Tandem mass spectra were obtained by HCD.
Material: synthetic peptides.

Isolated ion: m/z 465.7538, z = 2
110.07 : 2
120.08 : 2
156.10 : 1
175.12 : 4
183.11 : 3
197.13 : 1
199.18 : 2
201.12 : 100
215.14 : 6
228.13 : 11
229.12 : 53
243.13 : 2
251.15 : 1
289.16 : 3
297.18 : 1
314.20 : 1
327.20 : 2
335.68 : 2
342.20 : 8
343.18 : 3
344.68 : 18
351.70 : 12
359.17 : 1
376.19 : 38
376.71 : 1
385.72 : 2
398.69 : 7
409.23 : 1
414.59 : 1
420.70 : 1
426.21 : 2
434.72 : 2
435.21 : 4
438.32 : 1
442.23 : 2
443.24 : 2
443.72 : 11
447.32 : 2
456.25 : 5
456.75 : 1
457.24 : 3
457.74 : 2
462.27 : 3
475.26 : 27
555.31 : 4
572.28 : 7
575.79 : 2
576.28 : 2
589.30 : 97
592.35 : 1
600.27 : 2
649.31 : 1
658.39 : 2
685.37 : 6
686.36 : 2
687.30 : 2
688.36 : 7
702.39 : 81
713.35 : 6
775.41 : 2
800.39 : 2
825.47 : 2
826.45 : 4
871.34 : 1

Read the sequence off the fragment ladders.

The 2+ precursor ion, m/z 465.7538, has neutral mass 929.493 Da.

Stepping through the y ions from the C-terminus, beginning from water plus a proton (19.018):
y1 175.12: +156.10 = R
y2 289.16: +114.04 = N
y3 376.19: +87.03 = S
y4 475.26: +99.07 = V
y5 589.30: +114.04 = N
y6 702.39: +113.09 = L/I
Remainder from the last y ion to MH+: 228.11 = a gap consistent with D + L/I, or E + V, or M + P

b-ion series, N-terminus onward, starting at 1.007 (a proton):
b2 229.12: +228.11 = a gap consistent with D + L/I, or E + V, or M + P
b3 342.20: +113.08 = L/I
b5 555.31: +213.11 = a gap consistent with G + R, or N + V
Final b -> MH+ less water: 357.18 = a gap of unknown composition

Together the steps give <gap 228.11>LNVSNR, with each open stretch written as its mass. Read L as L or I.

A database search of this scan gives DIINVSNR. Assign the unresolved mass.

DI weighs 228.111, for the gap of 228.11.
The whole peptide comes to 929.493 Da, against 929.493 measured.

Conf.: very strong
Peak assignments: 201.12 a2+; 589.30 y5+; 702.39 y6+; 229.12 b2+; 376.19 y3+; 475.26 y4+; 351.70 y6++; 228.13 internal IN; 342.20 b3+; 572.28 y5-NH3+; 685.37 y6-NH3+; 175.12 y1+; 555.31 b5+; 343.18 y6-NH3++; 457.24 precursor-NH3++; 289.16 y2+; 327.20 internal INV; 314.20 a3+; 456.75 precursor-H2O++